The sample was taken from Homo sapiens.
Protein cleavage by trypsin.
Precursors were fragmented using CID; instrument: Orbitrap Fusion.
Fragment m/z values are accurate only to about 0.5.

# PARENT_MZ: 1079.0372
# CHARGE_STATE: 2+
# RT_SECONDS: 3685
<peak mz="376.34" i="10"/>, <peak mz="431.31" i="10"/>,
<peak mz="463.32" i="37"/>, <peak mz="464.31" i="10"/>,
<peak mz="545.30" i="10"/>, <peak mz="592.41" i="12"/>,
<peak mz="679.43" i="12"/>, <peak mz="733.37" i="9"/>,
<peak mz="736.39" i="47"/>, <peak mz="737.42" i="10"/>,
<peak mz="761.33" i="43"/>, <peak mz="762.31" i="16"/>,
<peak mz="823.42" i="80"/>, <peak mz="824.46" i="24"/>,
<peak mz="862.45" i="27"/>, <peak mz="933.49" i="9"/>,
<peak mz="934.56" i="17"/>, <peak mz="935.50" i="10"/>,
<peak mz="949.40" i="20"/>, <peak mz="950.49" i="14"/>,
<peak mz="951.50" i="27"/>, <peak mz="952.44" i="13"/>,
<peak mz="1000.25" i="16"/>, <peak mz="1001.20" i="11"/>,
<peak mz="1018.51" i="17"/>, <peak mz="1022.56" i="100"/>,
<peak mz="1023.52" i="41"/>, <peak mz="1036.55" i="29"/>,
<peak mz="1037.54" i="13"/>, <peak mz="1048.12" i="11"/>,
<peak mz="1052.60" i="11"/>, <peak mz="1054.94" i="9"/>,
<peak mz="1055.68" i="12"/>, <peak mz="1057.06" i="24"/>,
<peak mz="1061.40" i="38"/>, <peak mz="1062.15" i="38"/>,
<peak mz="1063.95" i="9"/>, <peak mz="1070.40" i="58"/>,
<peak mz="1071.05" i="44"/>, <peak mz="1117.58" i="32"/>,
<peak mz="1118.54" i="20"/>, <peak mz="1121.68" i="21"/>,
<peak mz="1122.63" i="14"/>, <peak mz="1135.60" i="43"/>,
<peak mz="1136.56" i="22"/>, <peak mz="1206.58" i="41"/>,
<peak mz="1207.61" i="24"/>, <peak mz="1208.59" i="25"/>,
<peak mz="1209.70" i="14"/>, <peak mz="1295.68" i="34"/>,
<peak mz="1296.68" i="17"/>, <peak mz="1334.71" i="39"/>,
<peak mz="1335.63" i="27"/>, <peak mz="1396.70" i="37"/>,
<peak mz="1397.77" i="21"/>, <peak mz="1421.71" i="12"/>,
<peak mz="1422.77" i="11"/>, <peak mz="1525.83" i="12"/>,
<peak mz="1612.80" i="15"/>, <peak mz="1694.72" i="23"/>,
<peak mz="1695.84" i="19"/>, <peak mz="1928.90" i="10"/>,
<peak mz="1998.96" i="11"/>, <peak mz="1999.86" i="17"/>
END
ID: [+229.1629]-SNNSETSSVAQSGSESK[+229.1629] [99%]
Molecular formula: C80[13C]8H147N23[15N]2O37; Calculated mass: 2156.0599 Da; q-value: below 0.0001
Identified fragments: 376.34 (y1 +K[+229.1629]); 463.32 (y2 +S); 592.41 (y3 +E); 679.43 (y4 +S); 736.39 (y5 +G); 823.42 (y6 +S); 951.50 (y7 +Q); 1022.56 (y8 +A); 1121.68 (y9 +V); 1208.59 (y10 +S); 1295.68 (y11 +S); 1396.70 (y12 +T); 1525.83 (y13 +E); 1612.80 (y14 +S); 431.31 (b2 +[+229.1629]-SN); 545.30 (b3 +N); 761.33 (b5 +SE); 862.45 (b6 +T); 949.40 (b7 +S); 1036.55 (b8 +S); 1135.60 (b9 +V); 1206.58 (b10 +A); 1334.71 (b11 +Q); 1421.71 (b12 +S); 1694.72 (b15 +GSE); 933.49 (y7-18); 934.56 (y7-17); 1018.51 (b8-18); 1117.58 (b9-18); 733.37 (a5); 1070.40 (p-18(2+)); 464.31 (y2 isotope); 737.42 (y5 isotope); 762.31 (b5 isotope); 824.46 (y6 isotope); 935.50 (y7-17 isotope); 950.49 (b7 isotope); 952.44 (y7 isotope); 1023.52 (y8 isotope); 1037.54 (b8 isotope); 1122.63 (y9 isotope); 1136.56 (b9 isotope); 1207.61 (b10 isotope); 1209.70 (y10 isotope); 1296.68 (y11 isotope); 1335.63 (b11 isotope); 1397.77 (y12 isotope); 1422.77 (b12 isotope); 1695.84 (b15 isotope)